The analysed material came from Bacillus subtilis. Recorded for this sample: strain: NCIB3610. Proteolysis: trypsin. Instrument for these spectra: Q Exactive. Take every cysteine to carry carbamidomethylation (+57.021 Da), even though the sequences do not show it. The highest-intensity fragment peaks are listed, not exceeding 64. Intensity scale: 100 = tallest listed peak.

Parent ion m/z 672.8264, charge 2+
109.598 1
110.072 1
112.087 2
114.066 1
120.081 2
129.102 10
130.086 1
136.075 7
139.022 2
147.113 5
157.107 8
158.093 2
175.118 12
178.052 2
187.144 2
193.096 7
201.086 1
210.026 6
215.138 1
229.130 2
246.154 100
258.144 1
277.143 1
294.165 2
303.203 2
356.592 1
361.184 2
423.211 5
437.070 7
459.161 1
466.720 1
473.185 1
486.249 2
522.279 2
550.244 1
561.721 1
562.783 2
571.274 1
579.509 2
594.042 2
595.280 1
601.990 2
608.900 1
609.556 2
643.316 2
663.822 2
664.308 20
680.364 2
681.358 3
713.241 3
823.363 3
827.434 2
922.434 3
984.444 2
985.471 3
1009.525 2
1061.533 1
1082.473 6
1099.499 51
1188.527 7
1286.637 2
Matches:
1. RHEVWFEDAR, probability 99%
Mods: none | Molecular formula: C60H85N19O17 | Calculated mass: 1343.6371 Da | Bond coverage: 7 of 9 | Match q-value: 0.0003 | Precursor neutral mass: 1343.638 Da
Assignments: 175.118 -> y1, 246.154 -> y2, 361.184 -> y3, 823.363 -> y6, 922.434 -> y7, 1188.527 -> y9, 294.165 -> b2, 423.211 -> b3, 522.279 -> b4, 984.444 -> b7, 1099.499 -> b8, 550.244 -> b8²⁺, 157.107 -> y1-H2O, 158.093 -> y1-NH3, 229.130 -> y2-NH3, 277.143 -> b2-NH3, 1082.473 -> b8-NH3, 663.822 -> precursor-H2O²⁺, 664.308 -> precursor-NH3²⁺, 110.072 -> imm H, 112.087 -> imm R-NH3, 120.081 -> imm F